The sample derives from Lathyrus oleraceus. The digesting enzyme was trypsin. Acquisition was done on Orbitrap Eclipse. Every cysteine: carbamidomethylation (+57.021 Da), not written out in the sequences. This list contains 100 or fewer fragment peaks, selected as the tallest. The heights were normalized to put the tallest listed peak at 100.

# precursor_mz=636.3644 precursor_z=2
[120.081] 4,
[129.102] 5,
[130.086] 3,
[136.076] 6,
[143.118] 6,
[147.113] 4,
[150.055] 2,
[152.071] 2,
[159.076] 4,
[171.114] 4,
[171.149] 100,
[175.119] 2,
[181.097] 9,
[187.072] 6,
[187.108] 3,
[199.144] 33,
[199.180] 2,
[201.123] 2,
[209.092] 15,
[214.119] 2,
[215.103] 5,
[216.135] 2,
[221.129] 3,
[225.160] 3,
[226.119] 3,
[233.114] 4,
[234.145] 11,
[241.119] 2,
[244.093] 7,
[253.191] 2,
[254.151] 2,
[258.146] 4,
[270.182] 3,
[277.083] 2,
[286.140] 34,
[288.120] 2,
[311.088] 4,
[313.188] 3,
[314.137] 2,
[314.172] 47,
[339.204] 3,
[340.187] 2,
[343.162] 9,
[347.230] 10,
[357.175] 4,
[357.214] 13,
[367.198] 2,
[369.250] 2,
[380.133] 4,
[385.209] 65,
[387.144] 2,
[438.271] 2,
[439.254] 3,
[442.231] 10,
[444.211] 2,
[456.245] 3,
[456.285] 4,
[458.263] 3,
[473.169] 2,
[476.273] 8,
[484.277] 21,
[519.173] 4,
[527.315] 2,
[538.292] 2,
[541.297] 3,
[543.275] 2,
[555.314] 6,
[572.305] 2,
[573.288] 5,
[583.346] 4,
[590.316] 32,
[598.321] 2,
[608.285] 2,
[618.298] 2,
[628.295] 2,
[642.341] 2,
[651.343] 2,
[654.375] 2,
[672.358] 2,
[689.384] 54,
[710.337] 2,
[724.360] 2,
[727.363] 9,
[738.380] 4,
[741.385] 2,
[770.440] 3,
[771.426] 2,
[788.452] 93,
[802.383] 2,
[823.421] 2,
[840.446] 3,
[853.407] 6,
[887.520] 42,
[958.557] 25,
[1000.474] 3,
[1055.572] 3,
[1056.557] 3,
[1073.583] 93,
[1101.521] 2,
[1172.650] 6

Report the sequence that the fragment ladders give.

The precursor's neutral mass is 1270.714 Da, given m/z 636.3644 and charge 2+.

We read the y series from the C-terminus, starting from water plus a proton (19.018):
y1 147.113: +128.095 = K
y2 234.145: +87.032 = S
y3 347.230: +113.085 = L/I
y4 476.273: +129.043 = E
y5 590.316: +114.043 = N
y6 689.384: +99.068 = V
y7 788.452: +99.068 = V
y8 887.520: +99.068 = V
y9 958.557: +71.037 = A
y10 1073.583: +115.026 = D
y11 1172.650: +99.067 = V
Step from the last y ion to MH+: 99.07 = V

b ladder from the N-terminus, baseline proton = 1.007:
b2 199.144: +198.137 = maybe V + V
b3 314.172: +115.028 = D
b4 385.209: +71.037 = A
b5 484.277: +99.068 = V
b6 583.346: +99.069 = V

The matched peptide reads VVDAVVVNELSK and has a calculated mass of 1270.713 Da. The masses do not tell L from I, so that choice is not read from the ladders.

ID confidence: secure, 99%
Peak labels:
ion	m/z
a2	171.149
y10	1073.583
y7	788.452
b4	385.209
y6	689.384
b3	314.172
y8	887.520
int VDA	286.140
b2	199.144
y5	590.316
y9	958.557
b5	484.277
a4	357.214
y2	234.145
y3	347.230
int VVNE	442.231
int VNE	343.162
y4	476.273
int NE	244.093
y11	1172.650
int AV-CO	143.118
int DA	187.072
int VD	215.103
y1-H2O	129.102
y5-NH3	573.288
int DA-CO	159.076
int NEL	357.175
y1	147.113
a5	456.285
b6	583.346
int AV	171.114
int VVN	313.188
int VNEL	456.245
y10-H2O	1055.572
y10-NH3	1056.557
int AVV	270.182
y4-H2O	458.263
int VD-CO	187.108
y1-NH3	130.086
y7-H2O	770.440
int LS	201.123
y2-H2O	216.135
int VN	214.119
int NELS	444.211
y7-NH3	771.426
y6-NH3	672.358
b4-H2O	367.198
int AVVV	369.250
y5-H2O	572.305